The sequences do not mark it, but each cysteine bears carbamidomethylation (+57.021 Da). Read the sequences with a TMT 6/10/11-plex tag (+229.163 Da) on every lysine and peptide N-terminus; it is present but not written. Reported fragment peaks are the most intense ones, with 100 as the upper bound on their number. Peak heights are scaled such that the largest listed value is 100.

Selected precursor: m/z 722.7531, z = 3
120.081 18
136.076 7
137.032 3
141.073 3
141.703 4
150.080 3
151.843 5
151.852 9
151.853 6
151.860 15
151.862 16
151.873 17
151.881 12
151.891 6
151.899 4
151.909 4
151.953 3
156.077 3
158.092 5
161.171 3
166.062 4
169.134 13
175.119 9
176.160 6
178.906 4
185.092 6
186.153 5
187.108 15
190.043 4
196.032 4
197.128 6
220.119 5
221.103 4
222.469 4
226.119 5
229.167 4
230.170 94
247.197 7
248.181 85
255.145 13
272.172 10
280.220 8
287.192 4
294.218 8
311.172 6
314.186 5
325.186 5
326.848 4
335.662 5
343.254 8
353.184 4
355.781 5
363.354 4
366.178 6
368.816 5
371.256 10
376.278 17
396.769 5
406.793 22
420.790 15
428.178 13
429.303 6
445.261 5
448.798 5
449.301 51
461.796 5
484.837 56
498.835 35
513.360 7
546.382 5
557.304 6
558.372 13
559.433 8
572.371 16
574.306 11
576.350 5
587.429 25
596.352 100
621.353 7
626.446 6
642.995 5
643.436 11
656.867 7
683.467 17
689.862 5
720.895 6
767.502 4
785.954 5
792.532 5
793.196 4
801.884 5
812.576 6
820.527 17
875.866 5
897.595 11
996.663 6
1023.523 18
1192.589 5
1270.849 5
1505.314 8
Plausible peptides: {"KPGVGVFPSQDPVQPR": 0.99}
Modifications: only the fixed ones | Formula: C93[13C]8H162N24[15N]2O26 | Theoretical neutral mass: 2165.2363 Da | Bond coverage: 9 of 15 | From protein: Isoform 2 of Synergin gamma (Synrg, Q9JKC9-2) | Location: 192-207
Peak annotations: 120.081 -> imm F | 158.092 -> y1-NH3 | 175.119 -> y1 | 230.170 -> tag ion | 255.145 -> y2-NH3 | 272.172 -> y2 | 294.218 -> b1++ | 311.172 -> PGVG internal | 325.186 -> PVQ internal | 371.256 -> b3++ | 420.790 -> b4++ | 428.178 -> PSQD internal | 449.301 -> b5++ | 498.835 -> b6++ | 559.433 -> a1 | 572.371 -> b7++ | 587.429 -> b1 | 596.352 -> y5 | 785.954 -> b11++ | 897.595 -> b5 | 996.663 -> b6 | 1023.523 -> y9

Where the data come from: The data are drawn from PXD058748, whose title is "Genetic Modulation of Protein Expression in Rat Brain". This sample is of Rattus norvegicus origin. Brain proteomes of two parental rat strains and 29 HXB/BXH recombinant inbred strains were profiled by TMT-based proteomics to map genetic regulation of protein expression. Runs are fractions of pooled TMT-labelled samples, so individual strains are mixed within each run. Sample conditions: material: whole brain. Enzyme: trypsin. Fragmentation: HCD; instrument: Orbitrap Fusion.